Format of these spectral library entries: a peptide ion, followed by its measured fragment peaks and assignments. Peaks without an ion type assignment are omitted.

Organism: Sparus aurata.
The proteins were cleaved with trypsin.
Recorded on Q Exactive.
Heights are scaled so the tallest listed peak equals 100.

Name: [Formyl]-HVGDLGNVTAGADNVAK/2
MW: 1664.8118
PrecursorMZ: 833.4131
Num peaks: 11
129.102 33 y1-H2O
130.086 22 y1-NH3
166.061 83 b1
218.149 44 y2
237.134 25 a2
265.129 47 b2
437.177 100 b4
674.347 45 y7
745.385 26 y8
846.424 41 y9
1116.560 39 y12
P(correct): 85%

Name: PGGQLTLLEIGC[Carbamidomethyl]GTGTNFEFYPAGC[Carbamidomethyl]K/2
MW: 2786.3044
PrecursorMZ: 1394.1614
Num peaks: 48
212.103 4 b3
215.139 3 int(LT)
226.118 3 int(PAG)
243.110 3 int(GGQ)
307.143 5 y2
312.167 7 a4
328.223 3 int(LTL)
340.161 38 b4
364.164 17 y3
386.149 6 int(PAGC[Carbamidomethyl])
425.249 12 a5
435.201 5 y4
436.218 11 b5-NH3
453.245 18 b5
526.300 3 a6
532.254 100 y5
536.283 19 b6-H2O
554.293 11 b6
639.382 9 a7
649.367 23 b7-H2O
667.376 14 b7
695.317 34 y6
752.467 8 a8
762.449 7 b8-H2O
780.460 13 b8
842.384 17 y7
891.492 9 b9-H2O
909.505 23 b9
971.432 9 y8
1004.579 4 b10-H2O
1022.585 16 b10
1079.612 3 b11
1118.500 3 y9
1119.509 4 y9 isotope
1232.545 5 y10
1233.548 6 y10 isotope
1385.151 4 parent-H2O++
1390.608 14 y12
1548.687 8 y14
1708.710 7 y15
1747.719 4 y16-H2O
1765.727 37 y16
1878.808 19 y17
1989.858 4 y18-H2O
2007.855 14 y18
2120.938 11 y19
2234.018 5 y20
2336.083 5 b22-NH3
P(correct): 99%

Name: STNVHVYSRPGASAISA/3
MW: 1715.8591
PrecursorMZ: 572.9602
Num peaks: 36
159.076 17 y2-H2O
161.092 3 a2
171.076 5 b2-H2O
177.087 100 y2
186.124 23 int(NV-CO)
189.087 5 b2
201.124 4 int(IS)
209.140 11 int(VH-CO)
214.118 10 int(NV)
226.118 3 int(PGA)
237.134 11 int(VH)
275.135 4 a3
285.119 9 b3-H2O
303.130 27 b3
351.175 3 int(NVH)
374.203 12 a4
384.189 5 b4-H2O
402.198 14 b4
511.263 11 a5
513.759 7 b9-H2O++
521.247 4 b5-H2O
539.257 27 b5
610.329 7 a6
620.315 5 b6-H2O
635.318 9 b12++
638.325 24 b6
669.831 14 b13-H2O++
678.836 42 b13++
705.349 18 b14-H2O++
714.354 61 b14++
762.389 12 b15-NH3++
770.895 14 b15++
1026.512 14 b9-H2O
1044.526 6 b9
1399.706 4 a14
1427.705 8 b14
P(correct): 99%